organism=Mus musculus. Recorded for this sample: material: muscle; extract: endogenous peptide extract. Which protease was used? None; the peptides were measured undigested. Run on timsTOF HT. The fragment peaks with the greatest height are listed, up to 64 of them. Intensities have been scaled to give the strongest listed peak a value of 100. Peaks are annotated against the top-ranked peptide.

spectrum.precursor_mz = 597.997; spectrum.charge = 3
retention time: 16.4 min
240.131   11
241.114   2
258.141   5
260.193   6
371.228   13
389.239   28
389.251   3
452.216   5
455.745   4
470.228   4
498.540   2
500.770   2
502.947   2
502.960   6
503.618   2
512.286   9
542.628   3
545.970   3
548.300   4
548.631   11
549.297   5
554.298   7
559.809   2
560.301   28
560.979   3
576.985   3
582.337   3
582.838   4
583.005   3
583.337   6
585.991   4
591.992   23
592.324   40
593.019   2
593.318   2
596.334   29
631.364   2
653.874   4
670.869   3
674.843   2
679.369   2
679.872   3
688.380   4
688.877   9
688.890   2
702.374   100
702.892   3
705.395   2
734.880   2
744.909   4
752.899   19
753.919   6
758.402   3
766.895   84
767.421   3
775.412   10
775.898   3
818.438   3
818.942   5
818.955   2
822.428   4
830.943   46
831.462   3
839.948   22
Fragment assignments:
m/z 260.193: y2
m/z 389.239: y3
m/z 705.395: y12²⁺
m/z 753.919: y13²⁺
m/z 502.947: y13³⁺
m/z 818.438: y14²⁺
m/z 470.228: b5
m/z 455.745: b8²⁺
m/z 512.286: b9²⁺
m/z 596.334: b11²⁺
m/z 702.374: b13²⁺
m/z 766.895: b14²⁺
m/z 830.943: b15²⁺
m/z 371.228: y3-H2O
m/z 744.909: y13-H2O²⁺
m/z 452.216: b5-H2O
m/z 822.428: b15-NH3²⁺
m/z 258.141: a3
m/z 591.992: precursor-H2O³⁺
m/z 592.324: precursor-NH3³⁺
m/z 818.942: y14²⁺ M+1
Proposed sequence: GVEPSRQRLPAPDEKI
How sure: almost certain, 99%
Share of listed intensity explained: 65% | Cleavages seen: 10 of 15 | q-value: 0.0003 | Observed mass: 1790.969 Da | Order not shown by the fragments: G1-V2, R6-R8, P10-A11, P12-D13